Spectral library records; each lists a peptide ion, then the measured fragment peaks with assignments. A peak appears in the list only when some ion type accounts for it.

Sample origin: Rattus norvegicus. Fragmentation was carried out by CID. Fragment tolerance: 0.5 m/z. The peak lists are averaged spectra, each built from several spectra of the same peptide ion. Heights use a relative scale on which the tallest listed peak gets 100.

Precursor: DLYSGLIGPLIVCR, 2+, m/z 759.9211
-----
377.30 <22.2> y3
490.30 <12.3> y4
518.10 <13.6> b5-H2O
603.40 <11.1> y5
631.30 <37.0> b6-H2O
632.40 <10.4> b6-H2O iso1
646.00 <17.7> y12^2
649.30 <71.7> b6
650.40 <11.5> b6 iso1
700.40 <100.0> y6
701.50 <15.6> y6 iso1
744.40 <46.3> b7-H2O
745.30 <15.3> b7-H2O iso1
750.80 <18.0> precursor-H2O^2
801.30 <17.6> b8-H2O
819.30 <61.0> b8
820.40 <20.6> b8 iso1
870.50 <91.8> y8
983.60 <10.3> y9
1040.60 <12.9> y10
1127.60 <17.0> y11
1142.50 <26.8> b11
1241.50 <13.1> b12
-----
Confidence: 99%

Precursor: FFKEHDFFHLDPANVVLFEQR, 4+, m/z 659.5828
-----
303.20 <4.6> y2
346.70 <6.6> y5^2
432.30 <12.8> y3
579.30 <54.1> y4
580.40 <16.9> y4 iso1
582.90 <9.8> b14^3
616.00 <82.7> b15^3
644.40 <8.7> y11^2
648.60 <64.6> b16^3
686.70 <52.6> b17^3
692.30 <57.2> y5
693.40 <17.8> y5 iso1
735.60 <18.2> b18^3
791.40 <15.2> y6
816.60 <6.0> b13^2
873.70 <39.6> b14^2
923.10 <100.0> b15^2
972.70 <66.9> b16^2
1029.20 <12.2> b17^2
-----
Confidence: 99%

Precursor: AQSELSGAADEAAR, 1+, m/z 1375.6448
-----
428.20 <13.9> y4-H2O
446.20 <100.0> y4
447.20 <9.3> y4 iso1
655.20 <5.2> b7-H2O
760.30 <18.2> y8
847.30 <14.0> y9
912.30 <3.2> b10-H2O
960.40 <91.8> y10
961.30 <18.0> y10 iso1
1176.40 <26.7> y12
1177.60 <8.5> y12 iso1
-----
Confidence: 99%

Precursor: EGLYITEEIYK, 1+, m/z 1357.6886
-----
782.40 <8.8> y6
783.30 <1.9> y6 iso1
917.30 <20.4> b8-H2O
918.40 <4.9> b8-H2O iso1
935.40 <11.5> b8
936.40 <3.2> b8 iso1
1030.40 <11.5> b9-H2O
1031.30 <3.7> b9-H2O iso1
1048.40 <8.6> b9
1049.40 <2.8> b9 iso1
1228.70 <8.1> y10
1229.60 <4.1> y10 iso1
1339.50 <100.0> precursor-H2O
-----
Confidence: 99%

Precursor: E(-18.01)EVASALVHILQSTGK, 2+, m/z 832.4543
-----
391.90 <8.0> y4
411.00 <29.5> b4
480.00 <17.9> b5-H2O
550.90 <44.3> b6-H2O
551.90 <7.8> b6-H2O iso1
568.80 <26.8> b6
569.80 <5.3> b6 iso1
627.80 <18.1> y12^2 or b12-H2O^2
633.30 <28.1> y6
654.20 <6.1> a7
682.10 <17.5> b7
682.90 <6.2> b7 iso1
746.40 <36.7> y7
747.30 <7.5> y7 iso1
781.30 <5.9> b8
865.30 <11.2> y8-H2O
883.30 <100.0> y8
884.40 <41.4> y8 iso1
918.10 <32.9> b9
982.60 <36.1> y9
1031.40 <22.9> b10
1032.40 <5.7> b10 iso1
1095.70 <20.2> y10
1096.50 <14.0> y10 iso1
1253.60 <4.8> y12
1272.40 <13.0> b12
-----
Confidence: 99%